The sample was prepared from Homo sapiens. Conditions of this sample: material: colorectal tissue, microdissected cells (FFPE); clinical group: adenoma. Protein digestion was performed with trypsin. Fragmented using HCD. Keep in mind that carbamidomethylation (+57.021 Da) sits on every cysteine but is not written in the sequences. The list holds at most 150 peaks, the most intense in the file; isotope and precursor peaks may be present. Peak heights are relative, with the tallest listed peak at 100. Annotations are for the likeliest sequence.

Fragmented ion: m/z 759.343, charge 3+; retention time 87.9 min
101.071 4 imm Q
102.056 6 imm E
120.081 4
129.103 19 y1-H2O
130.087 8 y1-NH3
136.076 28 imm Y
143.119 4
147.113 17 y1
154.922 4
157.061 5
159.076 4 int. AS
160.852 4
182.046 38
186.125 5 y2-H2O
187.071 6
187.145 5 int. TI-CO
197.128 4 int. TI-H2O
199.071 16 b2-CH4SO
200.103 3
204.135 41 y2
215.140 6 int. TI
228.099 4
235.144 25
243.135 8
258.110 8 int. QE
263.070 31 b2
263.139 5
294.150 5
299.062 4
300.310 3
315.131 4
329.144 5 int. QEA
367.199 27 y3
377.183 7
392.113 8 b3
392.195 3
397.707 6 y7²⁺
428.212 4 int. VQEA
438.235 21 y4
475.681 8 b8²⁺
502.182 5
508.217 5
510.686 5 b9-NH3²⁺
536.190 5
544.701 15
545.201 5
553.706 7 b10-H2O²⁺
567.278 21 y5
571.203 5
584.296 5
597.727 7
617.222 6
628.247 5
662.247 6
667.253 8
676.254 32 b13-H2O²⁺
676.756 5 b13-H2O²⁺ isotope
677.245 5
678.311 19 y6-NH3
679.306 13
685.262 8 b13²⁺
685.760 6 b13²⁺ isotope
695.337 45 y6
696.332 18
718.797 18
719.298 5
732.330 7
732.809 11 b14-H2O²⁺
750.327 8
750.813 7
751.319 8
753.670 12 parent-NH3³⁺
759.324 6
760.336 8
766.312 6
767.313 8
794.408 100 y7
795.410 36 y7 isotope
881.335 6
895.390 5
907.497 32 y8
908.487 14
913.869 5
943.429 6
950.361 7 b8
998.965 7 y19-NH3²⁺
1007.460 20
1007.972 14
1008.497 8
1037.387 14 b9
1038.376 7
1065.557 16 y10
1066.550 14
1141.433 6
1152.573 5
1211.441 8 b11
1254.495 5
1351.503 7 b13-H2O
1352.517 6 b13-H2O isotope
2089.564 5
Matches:
1. DM[+15.9949]EEDRASSSSGTIVQEAYGK, very strong, 99%
Elemental formula: C91H146N26O40S
Calculated mass: 2274.9910 Da
Protein: Nesprin-2 (SYNE2, Q8WXH0)
Residues: 4149-4169
Organism: Homo sapiens
Neutral mass: 2275.007 Da
Order not shown by the fragments: D1-M2, E4-S8, G12-T13